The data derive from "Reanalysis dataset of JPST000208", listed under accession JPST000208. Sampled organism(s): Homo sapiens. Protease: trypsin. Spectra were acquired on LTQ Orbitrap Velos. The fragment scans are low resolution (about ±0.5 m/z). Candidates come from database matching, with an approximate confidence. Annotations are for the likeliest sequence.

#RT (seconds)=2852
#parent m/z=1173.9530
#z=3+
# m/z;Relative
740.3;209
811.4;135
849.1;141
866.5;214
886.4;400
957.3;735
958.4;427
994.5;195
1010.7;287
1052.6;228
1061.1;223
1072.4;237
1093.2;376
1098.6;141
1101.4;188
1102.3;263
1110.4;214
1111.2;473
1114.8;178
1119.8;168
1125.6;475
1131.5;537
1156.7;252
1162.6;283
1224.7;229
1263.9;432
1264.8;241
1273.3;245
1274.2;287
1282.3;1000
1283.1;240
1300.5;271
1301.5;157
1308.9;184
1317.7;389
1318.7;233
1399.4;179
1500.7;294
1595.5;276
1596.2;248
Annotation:
ion	m/z
y8	886.4
y9 +A	957.3
y10 +D	1072.4
y12 +EV	1300.5
y14 +TV	1500.7
y22^2	1114.8
y25^2 +GLQ	1263.9
y31^3	1093.2
y32^3 +N	1131.5
b8	994.5
b19^2	1010.7
b20^2 +T	1061.1
b21^2 +V	1110.4
b23^2 +EV	1224.7
b24^2 +D	1282.3
b25^2 +A	1317.7
b30^2	1595.5
y12+i	1301.5
Suggested sequence: KNHEEEVKGLQAQIASSGLTVEVDAPKSQDLAK
Conf.: very likely
Monoisotopic mass: 3518.8217 Da | Precursor mass error: +4.4 ppm | Intensity explained: 54% | Backbone bonds with an ion: 11 of 32 | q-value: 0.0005 | Residues whose order the peaks leave open: H3-K8, G9-Q11, A12-L19, E22-V23, P26-D30, L31-K33